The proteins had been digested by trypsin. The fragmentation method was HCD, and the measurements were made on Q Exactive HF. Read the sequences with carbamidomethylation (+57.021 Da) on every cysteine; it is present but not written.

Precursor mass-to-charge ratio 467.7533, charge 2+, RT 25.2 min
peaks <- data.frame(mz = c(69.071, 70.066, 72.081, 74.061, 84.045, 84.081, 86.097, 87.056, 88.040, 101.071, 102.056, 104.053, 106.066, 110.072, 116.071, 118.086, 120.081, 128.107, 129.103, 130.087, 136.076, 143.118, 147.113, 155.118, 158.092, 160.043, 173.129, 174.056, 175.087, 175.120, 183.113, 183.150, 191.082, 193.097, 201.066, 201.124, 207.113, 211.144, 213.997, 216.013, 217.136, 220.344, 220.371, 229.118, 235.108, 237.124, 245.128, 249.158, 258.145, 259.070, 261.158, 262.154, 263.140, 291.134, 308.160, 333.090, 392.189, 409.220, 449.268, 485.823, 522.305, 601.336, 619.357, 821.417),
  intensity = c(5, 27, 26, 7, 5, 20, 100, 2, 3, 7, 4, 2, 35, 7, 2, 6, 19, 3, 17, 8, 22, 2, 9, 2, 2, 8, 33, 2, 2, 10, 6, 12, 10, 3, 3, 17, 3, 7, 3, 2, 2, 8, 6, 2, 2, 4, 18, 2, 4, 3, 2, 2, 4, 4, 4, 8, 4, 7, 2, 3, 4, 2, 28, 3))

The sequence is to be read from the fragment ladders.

With a charge of 2+, the precursor at m/z 467.7533 amounts to 933.492 Da as a neutral molecule.

y series, read from the C-terminus, beginning at water plus a proton (19.018):
y1 175.120: +156.102 = R
y2 262.154: +87.034 = S
y3 409.220: +147.066 = F
y4 522.305: +113.085 = L/I
y5 619.357: +97.052 = P
y7 821.417: +202.060 = maybe A + M, or D + S; order not shown
Difference between MH+ and the last y ion: 113.08 = L/I

The steps fix L(202.060 Da)PLFSR, where a mass stands for residues that they leave open. L stands for leucine or isoleucine, which have the same mass.

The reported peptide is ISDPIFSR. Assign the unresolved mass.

SD accounts for the 202.060 gap (calc. 202.059).
Total: 933.492 Da calculated, 933.492 Da from the precursor.

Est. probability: 0.99
Peak assignments:
  70.07 imm P
  86.10 imm L/I
  88.04 imm D
  120.08 imm F
  158.09 y1-NH3
  173.13 a2
  175.12 y1
  183.11 b2-H2O
  183.15 int(PI-CO)
  201.12 b2
  207.11 int(FS-CO)
  211.14 int(PI)
  235.11 int(FS)
  245.13 y2-NH3
  261.16 int(IF)
  262.15 y2
  409.22 y3
  522.31 y4
  619.36 y5
  821.42 y7